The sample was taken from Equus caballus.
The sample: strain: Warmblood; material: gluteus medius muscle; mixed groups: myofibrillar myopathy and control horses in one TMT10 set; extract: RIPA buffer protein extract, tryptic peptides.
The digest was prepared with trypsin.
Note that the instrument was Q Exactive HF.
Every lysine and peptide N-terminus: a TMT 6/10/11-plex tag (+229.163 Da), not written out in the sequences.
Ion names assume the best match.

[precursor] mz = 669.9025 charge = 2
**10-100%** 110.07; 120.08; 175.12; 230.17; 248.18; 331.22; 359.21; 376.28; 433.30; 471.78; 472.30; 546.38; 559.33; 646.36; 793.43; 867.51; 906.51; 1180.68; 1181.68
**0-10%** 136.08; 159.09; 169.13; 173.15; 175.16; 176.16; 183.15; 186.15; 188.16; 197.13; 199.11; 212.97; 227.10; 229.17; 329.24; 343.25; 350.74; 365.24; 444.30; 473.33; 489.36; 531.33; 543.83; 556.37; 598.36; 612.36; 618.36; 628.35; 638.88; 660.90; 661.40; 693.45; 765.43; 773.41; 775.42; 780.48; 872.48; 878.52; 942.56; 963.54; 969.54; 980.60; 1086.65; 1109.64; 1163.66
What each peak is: 376.28 y1 | 433.30 y2 | 546.38 y3 | 693.45 y4 | 780.48 y5 | 867.51 y6 | 980.60 y7 | 359.21 b1 | 472.30 b2 | 559.33 b3 | 646.36 b4 | 793.43 b5 | 906.51 b6 | 963.54 b7 | 628.35 b4-H2O | 775.42 b5-H2O | 331.22 a1 | 444.30 a2 | 531.33 a3 | 618.36 a4 | 765.43 a5 | 878.52 a6 | 660.90 parent-H2O^2 | 120.08 imm. F | 230.17 intact tag | 661.40 parent-H2O^2 isotope
Sequences that fit: {"ELSSFIGK": 0.99}
PTMs: only the fixed ones
Chemical formula: C56[13C]8H105N11[15N]2O17
Mass error: -4.2 ppm
Bond coverage: 7 of 7
Species: Equus caballus
Observed mass: 1337.790 Da
Stretches of unproven order: none
Likely interfering peptide: RTGAIVDVPVGEELLGR (3+), giving 175.12 y1 | 773.41 y7 | 872.48 y8 | 942.56 b7 | 969.54 y9